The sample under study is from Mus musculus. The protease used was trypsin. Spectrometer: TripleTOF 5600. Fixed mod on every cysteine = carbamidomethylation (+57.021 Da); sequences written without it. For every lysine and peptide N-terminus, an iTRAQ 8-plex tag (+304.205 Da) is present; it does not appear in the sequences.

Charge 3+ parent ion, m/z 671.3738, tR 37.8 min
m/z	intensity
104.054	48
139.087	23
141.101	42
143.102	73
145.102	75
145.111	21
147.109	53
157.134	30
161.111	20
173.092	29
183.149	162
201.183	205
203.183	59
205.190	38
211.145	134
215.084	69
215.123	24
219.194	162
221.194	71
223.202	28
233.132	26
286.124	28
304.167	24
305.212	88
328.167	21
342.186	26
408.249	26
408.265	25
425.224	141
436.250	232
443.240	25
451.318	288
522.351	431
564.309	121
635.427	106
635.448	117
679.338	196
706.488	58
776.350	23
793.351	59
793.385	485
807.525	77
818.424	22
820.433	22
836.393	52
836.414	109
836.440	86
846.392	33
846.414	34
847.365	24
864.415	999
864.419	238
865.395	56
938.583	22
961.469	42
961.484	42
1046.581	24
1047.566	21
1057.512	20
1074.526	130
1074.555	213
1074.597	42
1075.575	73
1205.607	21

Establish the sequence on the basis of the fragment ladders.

The neutral mass calculated from the precursor m/z 671.3738 and charge 3+ is 2011.100 Da.

Series: y; read from: C-terminus; start: water plus a proton (19.018):
y1 451.318: +432.300 = K(+304.21)
y2 522.351: +71.033 = A
y3 635.448: +113.097 = L/I
y4 706.488: +71.040 = A
y5 807.525: +101.037 = T
y6 938.583: +131.058 = M
Final y -> MH+: 1073.52 = residues left unassigned

b ladder, starting at 1.007 for a proton, read from the N-terminus:
b1 436.250: +435.243 = M with the terminal +304.21
b2 564.309: +128.059 = Q
b3 679.338: +115.029 = D
b4 793.385: +114.047 = N
b5 864.419: +71.034 = A
b6 961.469: +97.050 = P
b7 1074.555: +113.086 = L/I
b8 1205.607: +131.052 = M

The spectrum matches MQDNAPLMTALAK, whose calculated mass is 2011.106 Da. Telling L from I takes more than these masses.

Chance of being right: 99%
Interpreted peaks:
y1+	451.318
y2+	522.351
y3+	635.448
y4+	706.488
y5+	807.525
y6+	938.583
b1+	436.250
b2+	564.309
b3+	679.338
b4+	793.385
b5+	864.419
b6+	961.469
b7+	1074.555
b8+	1205.607
b4-NH3+	776.350
b5-H2O+	846.414
b7-NH3+	1057.512
a1+	408.265
TA internal	173.092
PL-CO internal	183.149
PL internal	211.145
PLM internal	342.186
immonium M	104.054
whole tag	305.212